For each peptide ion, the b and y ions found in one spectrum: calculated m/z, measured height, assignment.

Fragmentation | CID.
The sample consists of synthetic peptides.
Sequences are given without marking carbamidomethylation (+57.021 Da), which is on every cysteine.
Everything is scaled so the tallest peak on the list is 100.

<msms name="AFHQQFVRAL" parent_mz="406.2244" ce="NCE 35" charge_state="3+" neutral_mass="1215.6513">
<peak_mz>203.139 219.113 229.658 242.619 303.192 306.648 356.172 359.240 367.221 380.182 429.716 431.251 458.309 484.230 499.780 507.767 543.286 573.314 605.377 612.289 759.357</peak_mz>
<h>2 5 4 2 7 12 7 38 23 20 5 4 100 7 50 5 7 34 39 11 4</h>
<ann>"y2" "b2" "y4++" "b4++" "y5++" "b5++" "b3" "y3" "y6++" "b6++" "b7++" "y7++" "y4" "b4" "y8++" "b8++" "b9++" "y9++" "y5" "b5" "b6"</ann>
</msms>

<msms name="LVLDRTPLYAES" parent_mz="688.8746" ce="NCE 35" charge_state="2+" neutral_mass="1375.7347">
<peak_mz>213.160 235.092 306.130 469.193 536.313 571.832 582.277 597.372 632.333 636.353 679.330 698.420 780.377 795.472 908.556 936.479 1051.505 1071.620 1142.657 1164.589</peak_mz>
<h>1 3 4 7 4 16 7 5 3 100 20 12 3 1 22 1 4 34 16 8</h>
<ann>"b2" "y2" "y3" "y4" "b9++" "b10++" "y5" "b5" "y11++" "b11++" "y6" "b6" "y7" "b7" "b8" "y8" "y9" "b9" "b10" "y10"</ann>
</msms>

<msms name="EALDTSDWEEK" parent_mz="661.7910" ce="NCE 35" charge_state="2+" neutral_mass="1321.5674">
<peak_mz>201.087 276.155 314.171 397.172 405.198 429.198 447.696 505.209 530.246 561.751 591.277 597.270 617.278 706.304 732.305 793.336 894.384 918.384 1009.411 1047.427 1122.495 1176.469 1193.532</peak_mz>
<h>5 20 8 4 17 8 4 7 13 38 25 14 22 42 9 100 80 7 86 20 26 9 4</h>
<ann>"b2" "y2" "b3" "y6++" "y3" "b4" "y7++" "y8++" "b5" "y9++" "y4" "y10++" "b6" "y5" "b7" "y6" "y7" "b8" "y8" "b9" "y9" "b10" "y10"</ann>
</msms>

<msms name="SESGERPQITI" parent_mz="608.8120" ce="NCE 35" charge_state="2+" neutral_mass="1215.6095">
<peak_mz>217.082 233.150 304.114 346.234 436.199 474.292 490.178 492.741 500.775 543.265 565.296 571.345 646.279 727.446 856.489 871.390 913.510 984.474 1000.542 1085.522</peak_mz>
<h>7 26 2 3 2 1 3 18 13 100 3 29 18 9 2 9 6 61 19 3</h>
<ann>"b2" "y2" "b3" "y3" "b8++" "y4" "b5" "b9++" "y9++" "b10++" "y10++" "y5" "b6" "y6" "y7" "b8" "y8" "b9" "y9" "b10"</ann>
</msms>

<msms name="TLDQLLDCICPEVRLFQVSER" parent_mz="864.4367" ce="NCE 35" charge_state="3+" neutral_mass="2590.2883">
<peak_mz>330.166 458.225 517.791 567.325 571.309 618.321 680.373 684.393 760.388 765.389 799.420 816.930 896.945 954.459 959.450 1011.001 1067.543 1072.534 1131.572 1189.086 1232.565</peak_mz>
<h>2 2 5 3 7 1 42 5 43 2 4 16 34 91 3 100 34 5 11 43 5</h>
<ann>"b3" "b4" "y8++" "y9++" "b5" "y5" "y11++" "b6" "y12++" "y6" "b7" "y13++" "y14++" "y15++" "b8" "y16++" "y17++" "b9" "y18++" "y19++" "b10"</ann>
</msms>

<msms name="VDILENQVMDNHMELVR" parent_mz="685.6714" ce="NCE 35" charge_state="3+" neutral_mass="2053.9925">
<peak_mz>215.103 328.187 441.271 449.732 507.245 570.313 572.766 622.300 647.354 743.350 807.872 812.415 864.414 898.456 911.483 920.956 978.469 1042.524</peak_mz>
<h>2 12 7 3 8 7 18 14 2 52 100 2 90 1 3 47 19 2</h>
<ann>"b2" "b3" "b4" "y7++" "y8++" "b5" "y9++" "y10++" "y5" "y12++" "y13++" "b7" "y14++" "y7" "b8" "y15++" "y16++" "b9"</ann>
</msms>

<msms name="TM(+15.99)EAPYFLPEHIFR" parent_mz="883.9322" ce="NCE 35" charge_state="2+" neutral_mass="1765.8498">
<peak_mz>322.187 378.133 435.271 449.170 572.330 659.851 695.369 701.373 709.286 759.891 798.426 833.408 856.355 911.510 969.439 1058.578 1195.534 1221.641 1318.694 1332.593 1389.731 1445.677 1518.774 1592.745</peak_mz>
<h>3 7 2 15 7 17 11 2 6 7 93 3 12 29 22 18 2 6 100 3 8 5 6 3</h>
<ann>"y2" "b3" "y3" "b4" "y4" "y10++" "y11++" "y5" "b6" "y12++" "y6" "y13++" "b7" "y7" "b8" "y8" "b10" "y9" "y10" "b11" "y11" "b12" "y12" "b13"</ann>
</msms>

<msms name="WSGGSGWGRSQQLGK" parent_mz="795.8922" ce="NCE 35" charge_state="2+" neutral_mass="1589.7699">
<peak_mz>274.119 317.218 408.738 445.277 466.212 475.194 509.728 530.288 532.215 558.799 573.336 602.315 630.826 637.787 659.337 660.367 694.329 702.853 718.294 722.839 775.316 816.469 873.490 931.417 1018.449 1059.569 1116.591 1146.508 1203.623 1260.644 1274.566 1317.666 1387.650 1444.672</peak_mz>
<h>4 14 2 9 4 4 5 5 5 5 11 19 21 11 100 21 25 40 7 30 5 9 40 19 18 11 25 23 7 5 39 11 46 21</h>
<ann>"b2" "y3" "y7++" "y4" "b9++" "b5" "b10++" "y9++" "b6" "y10++" "y5" "y11++" "y12++" "b12++" "y13++" "y6" "b13++" "y14++" "b7" "b14++" "b8" "y7" "y8" "b9" "b10" "y9" "y10" "b11" "y11" "y12" "b12" "y13" "b13" "b14"</ann>
</msms>

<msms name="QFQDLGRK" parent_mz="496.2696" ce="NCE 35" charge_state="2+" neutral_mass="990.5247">
<peak_mz>360.235 423.217 473.319 588.346 716.405</peak_mz>
<h>25 50 100 25 50</h>
<ann>"y3" "b7++" "y4" "y5" "y6"</ann>
</msms>

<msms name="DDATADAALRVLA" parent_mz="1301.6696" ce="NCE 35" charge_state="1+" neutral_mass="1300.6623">
<peak_mz>571.393 642.430 713.467 731.284 828.494 844.368 899.531 1000.469 1071.616 1099.538 1186.643 1212.622</peak_mz>
<h>1 5 64 2 3 1 2 10 100 3 51 9</h>
<ann>"y5" "y6" "y7" "b8" "y8" "b9" "y9" "b10" "y11" "b11" "y12" "b12"</ann>
</msms>

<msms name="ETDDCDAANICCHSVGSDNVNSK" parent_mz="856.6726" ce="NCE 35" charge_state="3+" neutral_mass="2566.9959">
<peak_mz>338.667 348.188 410.693 460.228 461.151 561.299 572.273 621.182 652.288 676.326 732.304 736.209 763.358 781.769 788.846 807.246 820.380 825.285 845.867 874.819 878.283 881.386 903.330 916.904 919.448 946.846 974.418 992.326 1004.359 1006.480 1054.433 1105.410 1110.915 1111.947 1143.539 1167.936 1169.460 1303.570</peak_mz>
<h>1 3 2 7 3 7 6 3 11 4 100 5 9 2 82 9 62 6 77 5 3 88 2 49 3 1 59 2 2 4 30 6 3 17 2 1 29 1</h>
<ann>"y6++" "y3" "y8++" "y9++" "b4" "y5" "y11++" "b5" "y12++" "y6" "y13++" "b6" "y7" "b13++" "y14++" "b7" "y8" "b14++" "y15++" "b15++" "b8" "y16++" "b16++" "y17++" "y9" "b17++" "y18++" "b9" "b18++" "y10" "y19++" "b10" "b20++" "y20++" "y11" "b21++" "y21++" "y12"</ann>
</msms>

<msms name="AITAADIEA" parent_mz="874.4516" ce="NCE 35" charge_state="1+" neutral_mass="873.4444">
<peak_mz>357.213 428.250 518.246 543.277 589.283 656.361 690.330 785.404</peak_mz>
<h>1 4 2 28 3 100 9 82</h>
<ann>"b4" "b5" "y5" "b6" "y6" "b7" "y7" "b8"</ann>
</msms>